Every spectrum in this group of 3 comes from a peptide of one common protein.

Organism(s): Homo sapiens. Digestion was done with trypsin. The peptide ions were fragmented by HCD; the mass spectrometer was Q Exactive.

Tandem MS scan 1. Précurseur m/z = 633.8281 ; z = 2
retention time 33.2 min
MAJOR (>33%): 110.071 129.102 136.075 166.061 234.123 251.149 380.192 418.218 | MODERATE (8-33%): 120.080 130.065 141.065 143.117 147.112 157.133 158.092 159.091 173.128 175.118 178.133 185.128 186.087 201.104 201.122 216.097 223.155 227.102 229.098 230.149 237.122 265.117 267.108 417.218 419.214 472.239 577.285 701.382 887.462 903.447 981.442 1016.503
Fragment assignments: 251.149 is b2 | 110.071 is H immonium | 380.192 is b3 | 223.155 is a2 | 472.239 is y4 | 577.285 is y9^2 | 159.091 is W immonium | 1016.503 is y8 | 887.462 is y7 | 701.382 is y6
Top candidate: LHEWTKPENL, secure

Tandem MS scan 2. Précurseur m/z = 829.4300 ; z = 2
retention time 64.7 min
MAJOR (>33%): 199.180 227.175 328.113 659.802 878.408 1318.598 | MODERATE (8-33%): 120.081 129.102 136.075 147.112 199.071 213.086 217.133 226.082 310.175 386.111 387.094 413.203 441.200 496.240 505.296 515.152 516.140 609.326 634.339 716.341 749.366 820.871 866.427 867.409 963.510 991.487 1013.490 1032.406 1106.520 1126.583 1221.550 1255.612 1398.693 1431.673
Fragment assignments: 1318.598 is y12 | 227.175 is b2 | 199.180 is a2 | 659.802 is y12^2 | 328.113 is PDD internal | 878.408 is y8 | 1106.520 is y10 | 1221.550 is y11 | 749.366 is y7 | 991.487 is y9 | 634.339 is y6 | 147.112 is y1 | 505.296 is y5 | 441.200 is LPDD internal | 129.102 is y1-H2O | 213.086 is PD internal | 716.341 is y13^2 | 1431.673 is y13
Top candidate: ILLPDDIEDESTGLK, secure

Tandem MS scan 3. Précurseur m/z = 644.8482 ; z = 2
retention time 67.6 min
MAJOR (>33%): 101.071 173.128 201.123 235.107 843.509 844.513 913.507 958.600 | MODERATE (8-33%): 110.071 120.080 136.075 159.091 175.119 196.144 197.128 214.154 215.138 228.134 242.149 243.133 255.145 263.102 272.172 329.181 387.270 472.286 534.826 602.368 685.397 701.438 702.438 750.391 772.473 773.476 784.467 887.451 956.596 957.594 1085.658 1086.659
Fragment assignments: 235.107 is a2 | 913.507 is y8 | 175.119 is y1 | 120.080 is F immonium | 263.102 is b2 | 685.397 is y6 | 784.467 is y7 | 272.172 is y2 | 472.286 is y4 | 255.145 is y2-NH3
Top candidate: DFIEVNVSLPR, secure

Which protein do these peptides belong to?
Leukocyte elastase inhibitor (SERPINB1, P30740).

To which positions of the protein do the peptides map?
ILLPDDIEDESTGLK (230-244), LHEWTKPENL (255-264), DFIEVNVSLPR (265-275).

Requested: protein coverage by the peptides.
The sequence coverage is 36 of 379 residues, equal to 9%.